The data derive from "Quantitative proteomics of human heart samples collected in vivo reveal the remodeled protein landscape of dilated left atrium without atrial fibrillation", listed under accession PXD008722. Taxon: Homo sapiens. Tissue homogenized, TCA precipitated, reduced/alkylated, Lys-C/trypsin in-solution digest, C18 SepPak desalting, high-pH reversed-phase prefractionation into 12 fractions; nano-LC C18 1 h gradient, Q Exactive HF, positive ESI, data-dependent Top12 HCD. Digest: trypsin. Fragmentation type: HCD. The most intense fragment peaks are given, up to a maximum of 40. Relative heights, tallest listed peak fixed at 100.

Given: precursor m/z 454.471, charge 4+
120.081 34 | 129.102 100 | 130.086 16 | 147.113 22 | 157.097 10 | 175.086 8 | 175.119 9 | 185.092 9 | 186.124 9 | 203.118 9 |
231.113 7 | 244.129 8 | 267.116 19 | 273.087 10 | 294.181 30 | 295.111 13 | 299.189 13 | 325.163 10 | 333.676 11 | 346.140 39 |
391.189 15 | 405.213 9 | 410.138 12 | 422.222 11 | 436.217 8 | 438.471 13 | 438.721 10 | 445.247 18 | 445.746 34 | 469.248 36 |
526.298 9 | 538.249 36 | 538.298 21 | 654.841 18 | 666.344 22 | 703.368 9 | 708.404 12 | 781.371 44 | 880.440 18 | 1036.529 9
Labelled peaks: y1 +K (147.113); y2 +F (294.181); y4 +DE (538.249); y5 +K (666.344); y5^2 (333.676); y6 +N[Deamidated] (781.371); y6^2 (391.189); y7 +V (880.440); y9 +GV (1036.529); y12^2 +SGK (654.841); y13^2 +P (703.368); y13^3 (469.248); b2 +M[Oxidation]F (295.111); b3 +D (410.138); y1-H2O (129.102); y1-NH3 (130.086); y3-H2O (405.213); y5-NH3^2 (325.163); b2-CH4SO (231.113); b3-CH4SO (346.140); a2 (267.116); precursor-CH4SO^4 (438.471); int GV (157.097); int PS (185.092); int GK (186.124); int N[Deamidated]K (244.129); int PSGKGV (526.298); F immonium (120.081); precursor-CH4SO^4 isotope (438.721)
Top candidate: M[Oxidation]FDPSGKGVVN[Deamidated]KDEFK
Confidence: near certain, 99%
Molecular formula: C80H123N19O27S
Monoisotopic mass: 1813.8557 Da
Share of listed intensity explained: 80%
Bonds covered: 10 of 15
Protein match: Myosin regulatory light chain 2, atrial isoform (MYL7, Q01449)
Location: 113-128
Protein's organism: Homo sapiens
Measured neutral mass: 1813.855 Da
Residues whose order the peaks leave open: M1-F2, S5-K7, G8-V9, D13-E14